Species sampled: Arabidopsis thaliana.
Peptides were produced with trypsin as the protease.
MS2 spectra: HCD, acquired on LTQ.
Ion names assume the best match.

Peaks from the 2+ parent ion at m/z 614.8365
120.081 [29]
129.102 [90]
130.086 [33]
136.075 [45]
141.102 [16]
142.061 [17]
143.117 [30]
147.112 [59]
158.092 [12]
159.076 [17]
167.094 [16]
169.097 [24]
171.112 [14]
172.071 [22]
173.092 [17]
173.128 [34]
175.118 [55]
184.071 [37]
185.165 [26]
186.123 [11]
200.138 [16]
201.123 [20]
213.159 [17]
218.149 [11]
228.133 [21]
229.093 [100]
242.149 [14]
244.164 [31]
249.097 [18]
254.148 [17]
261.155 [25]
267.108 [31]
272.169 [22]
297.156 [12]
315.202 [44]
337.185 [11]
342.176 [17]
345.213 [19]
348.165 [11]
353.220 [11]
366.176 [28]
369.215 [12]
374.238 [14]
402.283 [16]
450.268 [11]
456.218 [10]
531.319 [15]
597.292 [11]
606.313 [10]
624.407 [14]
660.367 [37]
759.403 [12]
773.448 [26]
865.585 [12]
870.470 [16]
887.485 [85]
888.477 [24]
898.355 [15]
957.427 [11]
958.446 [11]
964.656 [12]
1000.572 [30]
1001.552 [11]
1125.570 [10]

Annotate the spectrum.
158.092 is y1-NH3, 175.118 is y1, 200.138 is a2, 228.133 is b2, 342.176 is b3, 456.218 is b4, 660.367 is y5, 773.448 is y6, 870.470 is y7-NH3, 887.485 is y7

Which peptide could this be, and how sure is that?
VQNNIKDELR (confident)